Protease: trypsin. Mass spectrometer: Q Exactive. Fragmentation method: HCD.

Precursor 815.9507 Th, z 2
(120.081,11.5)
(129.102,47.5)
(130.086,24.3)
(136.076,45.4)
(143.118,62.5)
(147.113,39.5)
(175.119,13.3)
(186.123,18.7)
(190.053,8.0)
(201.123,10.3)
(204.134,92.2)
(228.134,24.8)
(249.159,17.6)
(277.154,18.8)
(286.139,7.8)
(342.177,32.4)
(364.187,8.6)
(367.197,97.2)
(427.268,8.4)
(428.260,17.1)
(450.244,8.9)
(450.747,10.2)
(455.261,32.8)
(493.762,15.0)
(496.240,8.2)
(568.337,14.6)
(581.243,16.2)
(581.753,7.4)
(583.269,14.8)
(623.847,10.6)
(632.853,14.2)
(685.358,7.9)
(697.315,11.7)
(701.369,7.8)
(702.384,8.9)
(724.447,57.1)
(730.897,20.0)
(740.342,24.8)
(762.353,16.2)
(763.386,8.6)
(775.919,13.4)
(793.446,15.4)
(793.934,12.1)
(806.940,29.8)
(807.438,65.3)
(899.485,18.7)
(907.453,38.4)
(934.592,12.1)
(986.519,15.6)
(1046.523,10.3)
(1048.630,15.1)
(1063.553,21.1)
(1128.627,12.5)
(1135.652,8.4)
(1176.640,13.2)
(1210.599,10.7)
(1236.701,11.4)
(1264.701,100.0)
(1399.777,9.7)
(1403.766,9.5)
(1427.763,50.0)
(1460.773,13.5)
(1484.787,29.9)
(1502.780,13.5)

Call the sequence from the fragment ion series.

At charge 2+, a precursor m/z of 815.9507 gives a neutral mass of 1629.887 Da.

y ladder as read from the C-terminus, with water plus a proton (19.018) as the base:
y1 147.113: +128.095 = K
y2 204.134: +57.021 = G
y3 367.197: +163.063 = Y
y4 496.240: +129.043 = E
y5 583.269: +87.029 = S
y6 697.315: +114.046 = N
y8 907.453: +210.138 = a gap (could be L/I + P, in either order)
y9 1063.553: +156.100 = R
y10 1176.640: +113.087 = L/I
y12 1403.766: +227.126 = a gap (could be A + R, or L/I + N, or Q + V, in either order)
y13 1460.773: +57.007 = G
MH+ minus the last y ion: 170.12 = L/I with the terminal +57.02

b series from the N-terminal end, starting value H+ (1.007):
b2 228.134: +227.127 = a gap (could be A + R, or L/I + N, or Q + V, in either order)
b3 342.177: +114.043 = N
b4 455.261: +113.084 = L/I
b6 724.447: +269.186 = a gap (could be L/I + R, in either order)
b8 934.592: +210.145 = a gap (could be L/I + P, in either order)
b9 1048.630: +114.038 = N
b10 1135.652: +87.022 = S
b11 1264.701: +129.049 = E
b12 1427.763: +163.062 = Y
b13 1484.787: +57.024 = G
What is left from the last b ion to MH+ less water: 128.10 = K

The steps fix (cam)-LGNLLR[210.145 Da]NSEYGK, where a mass stands for residues that they leave open. L is written for L/I.

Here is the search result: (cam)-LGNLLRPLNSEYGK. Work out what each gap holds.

Gap 210.145 -> PL (210.137)
Its calculated mass is 1629.884 Da, and the precursor gives 1629.887.

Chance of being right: 85%
Labelled peaks: y1 = 147.113, y2 = 204.134, y3 = 367.197, y4 = 496.240, y5 = 583.269, y6 = 697.315, y8 = 907.453, y9 = 1063.553, y10 = 1176.640, y12 = 1403.766, y12++ = 702.384, y13 = 1460.773, y13++ = 730.897, b2 = 228.134, b3 = 342.177, b4 = 455.261, b6 = 724.447, b8 = 934.592, b9 = 1048.630, b10 = 1135.652, b11 = 1264.701, b11++ = 632.853, b12 = 1427.763, b13 = 1484.787, y1-H2O = 129.102, y1-NH3 = 130.086, y2-H2O = 186.123, y9-NH3 = 1046.523, b11-H2O++ = 623.847, a1 = 143.118, a4 = 427.268, a11 = 1236.701, a12 = 1399.777, parent-H2O++ = 806.940, parent-NH3++ = 807.438, immonium Y = 136.076